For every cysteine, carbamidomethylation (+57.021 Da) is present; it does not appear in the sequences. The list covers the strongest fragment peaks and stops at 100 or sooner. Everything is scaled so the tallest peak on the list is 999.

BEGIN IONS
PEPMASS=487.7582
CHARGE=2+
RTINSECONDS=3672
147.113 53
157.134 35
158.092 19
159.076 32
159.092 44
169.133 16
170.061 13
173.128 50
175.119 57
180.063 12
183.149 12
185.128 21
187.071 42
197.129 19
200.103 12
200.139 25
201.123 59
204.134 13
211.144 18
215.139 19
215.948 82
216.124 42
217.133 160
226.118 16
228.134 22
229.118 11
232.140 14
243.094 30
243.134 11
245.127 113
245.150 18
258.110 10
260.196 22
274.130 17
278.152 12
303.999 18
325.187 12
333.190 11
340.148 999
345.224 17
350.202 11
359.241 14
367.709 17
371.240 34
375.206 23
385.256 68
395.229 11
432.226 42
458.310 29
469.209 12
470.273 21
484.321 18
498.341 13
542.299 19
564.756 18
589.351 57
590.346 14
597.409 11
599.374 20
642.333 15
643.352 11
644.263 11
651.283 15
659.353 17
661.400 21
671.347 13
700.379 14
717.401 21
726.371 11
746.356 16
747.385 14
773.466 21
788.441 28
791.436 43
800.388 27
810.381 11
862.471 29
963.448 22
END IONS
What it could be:
1. DAAQMLLGR (prob. 90%)
Theoretical neutral mass: 973.5015 Da | Error: +0.4 ppm | Explained intensity: 12% | Cleavages seen: 7 of 8 | Protein: DNA repair protein SWI5 homolog (SWI5, G5E6J4) | Residues: 100-108 | Protein's organism: Bos taurus | Precursor neutral mass: 973.502 Da
Peak identities: 158.092 y1-17, 159.076 a2, 175.119 y1, 187.071 b2, 232.140 y2, 258.110 b3, 345.224 y3, 458.310 y4, 589.351 y5, 700.379 y6-17, 717.401 y6, 788.441 y7, 800.388 b8

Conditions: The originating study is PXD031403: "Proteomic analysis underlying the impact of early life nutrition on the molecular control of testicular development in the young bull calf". This sample is of Bos taurus origin. Experimental condition: material: testes parenchyma. Enzyme: trypsin. MS2 spectra: HCD, acquired on Q Exactive.